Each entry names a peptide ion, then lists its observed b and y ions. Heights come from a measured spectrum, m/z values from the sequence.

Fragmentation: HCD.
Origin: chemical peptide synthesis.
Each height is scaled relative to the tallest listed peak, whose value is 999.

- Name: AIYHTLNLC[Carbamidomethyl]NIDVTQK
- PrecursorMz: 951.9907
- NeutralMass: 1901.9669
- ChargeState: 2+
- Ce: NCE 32
m/e Abundance ion
147.113 365 y1
275.171 314 y2
376.219 999 y3
475.287 573 y4
485.251 500 b4
586.298 704 b5
590.314 659 y5
699.382 271 b6
703.398 137 y6
778.398 452 y13²⁺
813.425 426 b7
817.441 160 y7
859.930 144 y14²⁺
926.509 401 b8
977.472 475 y8
1086.540 253 b9
1090.556 156 y9
1200.583 414 b10
1204.599 692 y10
1313.667 266 b11
1418.731 795 y12
1428.694 590 b12
1527.762 247 b13

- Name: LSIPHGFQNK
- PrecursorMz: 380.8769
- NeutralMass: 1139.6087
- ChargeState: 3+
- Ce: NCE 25
m/e Abundance ion
147.113 21 y1
201.123 96 b2
261.156 21 y2
274.663 6 b5²⁺
314.207 1 b3
365.685 235 y6²⁺
389.214 6 y3
411.260 1 b4
414.212 999 y7²⁺
470.754 81 y8²⁺
497.759 1 b9²⁺
514.270 187 y9²⁺
536.283 14 y4
593.304 148 y5
730.363 62 y6
827.416 175 y7
880.468 1 b8

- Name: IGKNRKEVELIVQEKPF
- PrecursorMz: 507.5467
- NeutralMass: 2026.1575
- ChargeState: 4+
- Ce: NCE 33
m/e Abundance ion
166.086 50 y1
171.113 10 b2
263.139 256 y2
299.208 7 b3
324.671 28 y5²⁺
352.205 4 b9³⁺
374.205 49 y6²⁺
389.900 33 b10³⁺
391.234 84 y3
413.251 8 b4
413.748 12 b7²⁺
463.283 52 b8²⁺
520.277 92 y4
527.804 316 b9²⁺
569.352 16 b5
584.346 999 b10²⁺
640.888 501 b11²⁺
648.335 181 y5
690.422 56 b12²⁺
697.447 6 b6
747.404 95 y6
826.489 15 b7
925.558 16 b8
1054.600 39 b9
1167.684 25 b10